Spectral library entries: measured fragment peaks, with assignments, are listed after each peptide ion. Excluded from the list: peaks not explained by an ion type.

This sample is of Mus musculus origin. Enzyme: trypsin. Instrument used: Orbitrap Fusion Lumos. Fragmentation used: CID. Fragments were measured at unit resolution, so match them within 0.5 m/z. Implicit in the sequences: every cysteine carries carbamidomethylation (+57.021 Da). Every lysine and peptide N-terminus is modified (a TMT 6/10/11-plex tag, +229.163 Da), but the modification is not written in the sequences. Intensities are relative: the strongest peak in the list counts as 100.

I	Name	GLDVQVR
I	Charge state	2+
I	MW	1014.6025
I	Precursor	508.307
Peak m/z	Abundance	assignment
175.1	8	y1
287.1	5	b1
372.3	8	a2
400.3	11	b2
402.2	3	y3
487.3	46	a3
499.5	12	p-H2O^2
501.3	100	y4
502.5	13	y4 13C
515.3	70	b3
516.2	6	b3 13C
614.3	11	b4
615.2	2	b4 13C
714.4	2	a5
729.4	3	y6
742.4	26	b5
743.4	4	b5 13C
813.5	3	a6
841.5	14	b6
842.4	5	b6 13C
How sure: very high, 99%